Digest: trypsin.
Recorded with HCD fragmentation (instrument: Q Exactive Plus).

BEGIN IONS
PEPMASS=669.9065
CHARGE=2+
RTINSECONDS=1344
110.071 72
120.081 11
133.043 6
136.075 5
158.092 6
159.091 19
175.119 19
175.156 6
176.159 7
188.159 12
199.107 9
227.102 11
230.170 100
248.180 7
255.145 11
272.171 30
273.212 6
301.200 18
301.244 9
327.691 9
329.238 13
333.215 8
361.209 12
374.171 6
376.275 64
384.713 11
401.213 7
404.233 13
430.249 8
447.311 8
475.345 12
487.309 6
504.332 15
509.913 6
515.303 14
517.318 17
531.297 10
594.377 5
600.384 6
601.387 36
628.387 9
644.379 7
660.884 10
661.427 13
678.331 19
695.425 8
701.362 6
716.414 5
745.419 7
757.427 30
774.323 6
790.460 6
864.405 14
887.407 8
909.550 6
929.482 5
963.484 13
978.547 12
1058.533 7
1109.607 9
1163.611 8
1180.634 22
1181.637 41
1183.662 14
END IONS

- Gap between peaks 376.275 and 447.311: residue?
  The spacing of 71.036 matches alanine (A), whose residue mass is 71.037.

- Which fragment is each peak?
  120.081 Imm-F, 230.170 whole tag, 273.212 a1, 376.275 y1, 430.249 b2, 447.311 y2, 531.297 b3, 594.377 y3, 644.379 b4, 695.425 y4, 745.419 b5, 909.550 y6

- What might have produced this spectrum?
  #1 (tmt)-AETITFAK(tmt): very high, 99%